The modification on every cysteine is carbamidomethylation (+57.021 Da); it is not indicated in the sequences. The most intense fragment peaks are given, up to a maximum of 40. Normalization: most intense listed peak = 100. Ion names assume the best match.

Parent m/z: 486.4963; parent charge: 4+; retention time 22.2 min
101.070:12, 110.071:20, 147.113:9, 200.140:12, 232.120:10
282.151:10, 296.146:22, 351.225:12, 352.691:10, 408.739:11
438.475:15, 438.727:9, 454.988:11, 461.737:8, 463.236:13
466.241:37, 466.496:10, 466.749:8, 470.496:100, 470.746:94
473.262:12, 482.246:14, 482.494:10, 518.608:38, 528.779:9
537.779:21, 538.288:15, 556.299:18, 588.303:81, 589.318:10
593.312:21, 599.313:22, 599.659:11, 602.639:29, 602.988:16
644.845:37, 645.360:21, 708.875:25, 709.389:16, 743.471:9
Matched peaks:
parent-CH4SO++++	470.496
parent-CH4SO++++ isotope	470.746
y9++	588.303
y12+++	518.608
y10++	644.845
y11++	708.875
y14+++	599.313
y8++	537.779
H immonium	110.071
y13+++	556.299
parent-NH3++++	482.246
y5++	351.225
y3-NH3++	200.140
Q immonium	101.070
y7++	473.262
y6++	408.739
parent-NH3++++ isotope	482.494
y1	147.113
y8-H2O++	528.779
Call: M[Oxidation]ELHQLTEEDRERLK (99%)
Formula: C80H135N25O29S | Theoretical neutral mass: 1941.9578 Da | Precursor mass error: -0.9 ppm | Cleavages seen: 11 of 14 | From protein: Nesprin-2 (SYNE2, Q8WXH0) | Neutral mass: 1941.956 Da | Residues whose order the peaks leave open: R11-L14

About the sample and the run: The sample analysed here came from Homo sapiens. Enzyme used for proteolysis: trypsin. Peptides were fragmented with HCD.